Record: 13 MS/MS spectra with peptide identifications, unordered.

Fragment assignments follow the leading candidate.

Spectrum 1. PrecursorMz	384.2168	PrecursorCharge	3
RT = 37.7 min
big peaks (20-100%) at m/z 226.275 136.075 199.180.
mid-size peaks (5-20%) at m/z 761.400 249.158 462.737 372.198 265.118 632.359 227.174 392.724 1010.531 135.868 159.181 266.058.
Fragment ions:
632.36  y5
761.40  y6 +E
462.74  y7²⁺ +Y
227.17  b2 +LL
372.20  y6-H2O²⁺
199.18  a2
136.08  imm(Y)
Suggested sequence: LLYEEEVKK
Confidence: very likely, 90%
Precursor error: +0.4 ppm
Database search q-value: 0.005

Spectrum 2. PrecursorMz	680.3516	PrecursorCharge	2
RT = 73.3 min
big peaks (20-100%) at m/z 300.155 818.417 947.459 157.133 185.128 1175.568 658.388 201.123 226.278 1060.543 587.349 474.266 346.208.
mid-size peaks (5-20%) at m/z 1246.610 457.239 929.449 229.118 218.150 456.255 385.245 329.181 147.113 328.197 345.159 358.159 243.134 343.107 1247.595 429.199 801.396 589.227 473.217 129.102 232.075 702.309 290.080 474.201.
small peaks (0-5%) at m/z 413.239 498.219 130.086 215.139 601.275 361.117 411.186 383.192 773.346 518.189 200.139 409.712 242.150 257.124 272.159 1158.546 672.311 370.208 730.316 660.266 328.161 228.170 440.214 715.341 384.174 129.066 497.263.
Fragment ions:
147.11  y1 +K
218.15  y2 +A
346.21  y3 +Q
474.27  y4 +Q
587.35  y5 +L
658.39  y6 +A
818.42  y7 +C[+57.0215]
409.71  y7²⁺
947.46  y8 +E
1060.54  y9 +L
1175.57  y10 +D
1246.61  y11 +A
185.13  b2 +LA
300.16  b3 +D
413.24  b4 +L
702.31  b6 +EC[+57.0215]
773.35  b7 +A
129.10  y1-H2O
130.09  y1-NH3
200.14  y2-H2O
201.12  y2-NH3
328.20  y3-H2O
329.18  y3-NH3
456.26  y4-H2O
457.24  y4-NH3
801.40  y7-NH3
929.45  y8-H2O
1158.55  y10-NH3
157.13  a2
272.16  a3
385.25  a4
215.14  internal-LE-CO
229.12  internal-DL
232.08  internal-C[+57.0215]A
242.15  internal-LQ
243.13  internal-LE
257.12  internal-QQ
290.08  internal-EC[+57.0215]
328.16  internal-QQA
343.11  internal-EC[+57.0215]A-H2O
345.16  internal-C[+57.0215]AL
358.16  internal-DLE
361.12  internal-EC[+57.0215]A
370.21  internal-LQQ
429.20  internal-ADLE
473.22  internal-C[+57.0215]ALQ
474.20  internal-LEC[+57.0215]A
518.19  internal-DLEC[+57.0215]
Suggested sequence: LADLEC[+57.0215]ALQQAK
Confidence: near certain, 99%
Precursor error: +1.7 ppm
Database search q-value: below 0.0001

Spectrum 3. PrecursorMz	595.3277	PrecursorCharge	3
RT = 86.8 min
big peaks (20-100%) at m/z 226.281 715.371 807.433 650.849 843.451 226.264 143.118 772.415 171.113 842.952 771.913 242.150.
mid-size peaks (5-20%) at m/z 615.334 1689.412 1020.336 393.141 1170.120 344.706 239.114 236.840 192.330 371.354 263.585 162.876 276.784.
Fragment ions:
615.33  y11²⁺
650.85  y12²⁺ +A
715.37  y13²⁺ +E
771.91  y14²⁺ +L
807.43  y15²⁺ +A
842.95  y16²⁺ +A
171.11  b2 +VA
242.15  b3 +A
143.12  a2
772.42  y14²⁺ M+1
843.45  y16²⁺ M+1
Suggested sequence: VAALEAAVAALREEQSR
Confidence: very likely, 90%
Precursor error: +1.4 ppm
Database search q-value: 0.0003

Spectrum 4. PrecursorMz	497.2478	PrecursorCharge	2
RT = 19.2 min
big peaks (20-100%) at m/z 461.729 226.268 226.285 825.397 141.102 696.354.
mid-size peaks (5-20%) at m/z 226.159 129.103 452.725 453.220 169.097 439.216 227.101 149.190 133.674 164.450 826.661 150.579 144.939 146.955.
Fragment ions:
439.22  y3 +YEK
696.35  y5 +EK
825.40  y6 +E
461.73  y7²⁺ +P
169.10  b2 +AP
129.10  y1-H2O
452.73  y7-H2O²⁺
453.22  y7-NH3²⁺
141.10  a2
227.10  internal-PE
Suggested sequence: APEEKYEK
Confidence: near certain, 98%
Precursor error: -0.4 ppm
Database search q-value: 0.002

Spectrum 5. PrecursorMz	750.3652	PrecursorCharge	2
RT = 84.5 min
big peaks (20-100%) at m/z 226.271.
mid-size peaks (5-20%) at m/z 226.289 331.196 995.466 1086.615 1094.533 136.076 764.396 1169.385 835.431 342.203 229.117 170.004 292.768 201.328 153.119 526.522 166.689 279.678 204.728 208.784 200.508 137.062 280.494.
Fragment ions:
331.20  y3 +PSK
764.40  y8
835.43  y9 +A
995.47  y10 +C[+57.0215]
229.12  b2 +LD
342.20  b3 +L
136.08  imm(Y)
Suggested sequence: LDLYC[+57.0215]AAAGFSPSK
Confidence: very likely, 90%
Precursor error: +2.2 ppm
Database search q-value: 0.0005

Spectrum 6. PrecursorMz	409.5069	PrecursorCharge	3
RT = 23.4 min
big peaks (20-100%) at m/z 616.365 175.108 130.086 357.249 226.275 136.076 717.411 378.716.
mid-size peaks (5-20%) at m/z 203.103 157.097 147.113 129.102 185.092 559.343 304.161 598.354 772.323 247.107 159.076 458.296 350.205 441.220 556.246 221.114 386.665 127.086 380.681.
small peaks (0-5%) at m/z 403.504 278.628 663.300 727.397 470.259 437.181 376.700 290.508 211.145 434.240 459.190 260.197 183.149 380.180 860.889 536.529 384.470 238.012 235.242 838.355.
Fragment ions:
304.16  y2 +ER
441.22  y3 +H
221.11  y3²⁺
556.25  y4 +D
278.63  y4²⁺
772.32  y6 +SE
386.67  y6²⁺
459.19  y7-H2O²⁺
437.18  b3-H2O
403.50  precursor-H2O³⁺
136.08  imm(Y)
Suggested sequence: QYYSEDHER
Confidence: near certain, 98%
Precursor error: -0.9 ppm
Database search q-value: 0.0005

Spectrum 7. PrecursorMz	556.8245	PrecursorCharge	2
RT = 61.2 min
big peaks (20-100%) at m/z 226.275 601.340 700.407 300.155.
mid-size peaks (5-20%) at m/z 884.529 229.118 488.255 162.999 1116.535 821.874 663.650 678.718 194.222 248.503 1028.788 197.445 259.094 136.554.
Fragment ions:
488.26  y4
601.34  y5 +I
700.41  y6 +V
884.53  y8 +AL
229.12  b2 +LD
300.16  b3 +A
Suggested sequence: LDALVIQQGR
Confidence: near certain, 99%
Precursor error: -0.5 ppm
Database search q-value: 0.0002

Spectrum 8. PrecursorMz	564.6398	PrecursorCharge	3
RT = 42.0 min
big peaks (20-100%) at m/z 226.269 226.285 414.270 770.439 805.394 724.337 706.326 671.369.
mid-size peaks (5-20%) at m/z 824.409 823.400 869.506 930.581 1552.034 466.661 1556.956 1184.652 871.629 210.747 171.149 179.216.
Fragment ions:
414.27  y4
671.37  y6 +EQ
770.44  y7 +V
869.51  y8 +V
724.34  b8
823.40  b9 +V
706.33  b8-H2O
805.39  b9-H2O
Suggested sequence: NVHGTAGSVVVEQPGLK
Confidence: very likely, 90%
Precursor error: -1.6 ppm
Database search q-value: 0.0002

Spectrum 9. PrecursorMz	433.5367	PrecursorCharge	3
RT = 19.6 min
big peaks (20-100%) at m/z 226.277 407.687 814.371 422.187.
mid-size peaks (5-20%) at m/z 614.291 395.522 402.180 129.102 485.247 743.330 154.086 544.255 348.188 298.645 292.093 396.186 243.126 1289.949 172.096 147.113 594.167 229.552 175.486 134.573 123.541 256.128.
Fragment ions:
147.11  y1 +K
348.19  y3 +SN
485.25  y4 +H
243.13  y4²⁺
614.29  y5 +E
743.33  y6 +E
407.69  y7²⁺ +A
544.26  y10²⁺ +SSV
395.52  y11³⁺ +P
129.10  y1-H2O
298.65  y5-H2O²⁺
Suggested sequence: NPSSVAEEHSNK
Confidence: near certain, 99%
Precursor error: -1.2 ppm
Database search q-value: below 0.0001

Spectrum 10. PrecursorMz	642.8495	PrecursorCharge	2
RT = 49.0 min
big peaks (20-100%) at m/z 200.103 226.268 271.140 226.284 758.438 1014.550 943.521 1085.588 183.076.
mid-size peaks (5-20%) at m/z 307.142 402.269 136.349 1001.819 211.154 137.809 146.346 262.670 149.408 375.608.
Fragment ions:
402.27  y4
758.44  y8
943.52  y10 +GQ
1014.55  y11 +A
1085.59  y12 +A
200.10  b2 +AQ
271.14  b3 +A
183.08  b2-NH3
Suggested sequence: AQAAGQGADLAALK
Confidence: very likely, 90%
Precursor error: +0.8 ppm
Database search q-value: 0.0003

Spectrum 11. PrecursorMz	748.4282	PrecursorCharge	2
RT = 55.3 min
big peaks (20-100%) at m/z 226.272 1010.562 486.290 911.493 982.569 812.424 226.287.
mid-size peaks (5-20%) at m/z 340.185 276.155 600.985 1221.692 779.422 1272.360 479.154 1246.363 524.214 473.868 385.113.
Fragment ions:
276.16  y2 +EK
486.29  y4 +PL
812.42  b8
911.49  b9 +V
1010.56  b10 +V
982.57  a10
340.19  internal-PLE
Suggested sequence: IRGEVAADVVPLEK
Confidence: very likely, 90%
Precursor error: +0.8 ppm
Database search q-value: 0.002

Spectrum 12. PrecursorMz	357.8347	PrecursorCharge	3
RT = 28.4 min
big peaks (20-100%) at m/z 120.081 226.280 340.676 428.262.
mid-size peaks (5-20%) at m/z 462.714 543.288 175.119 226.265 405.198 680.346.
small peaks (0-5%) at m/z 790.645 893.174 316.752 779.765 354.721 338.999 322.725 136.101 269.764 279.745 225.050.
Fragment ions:
175.12  y1 +R
428.26  y4 +GPV
543.29  y5 +D
680.35  y6 +H
340.68  y6²⁺
405.20  y7²⁺ +E
462.71  y8²⁺ +D
120.08  imm(F)
Suggested sequence: FDEHDGPVR
Confidence: near certain, 99%
Precursor error: +3.9 ppm
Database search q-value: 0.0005

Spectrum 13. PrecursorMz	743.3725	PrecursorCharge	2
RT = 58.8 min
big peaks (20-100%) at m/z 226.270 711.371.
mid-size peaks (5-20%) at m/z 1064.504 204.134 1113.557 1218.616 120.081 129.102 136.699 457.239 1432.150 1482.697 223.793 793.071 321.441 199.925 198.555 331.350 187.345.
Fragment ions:
204.13  y2 +GK
1113.56  y10
1064.50  b9
129.10  y1-H2O
1218.62  b11-CH4SO
711.37  precursor-CH4SO²⁺
120.08  imm(F)
Suggested sequence: KPM[+15.9949]SQIFSEFAGK
Confidence: very likely, 90%
Precursor error: -2.0 ppm
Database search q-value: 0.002

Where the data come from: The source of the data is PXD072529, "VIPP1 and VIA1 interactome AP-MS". The study's record names Synechocystis sp. PCC 6803 and Chlamydomonas reinhardtii. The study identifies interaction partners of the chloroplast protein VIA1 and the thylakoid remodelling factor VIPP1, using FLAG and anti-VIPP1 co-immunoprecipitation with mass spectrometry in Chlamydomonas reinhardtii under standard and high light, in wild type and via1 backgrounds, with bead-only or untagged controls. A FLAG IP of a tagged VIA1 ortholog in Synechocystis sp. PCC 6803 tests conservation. Cleavage enzyme: trypsin. Precursor fragmentation: HCD.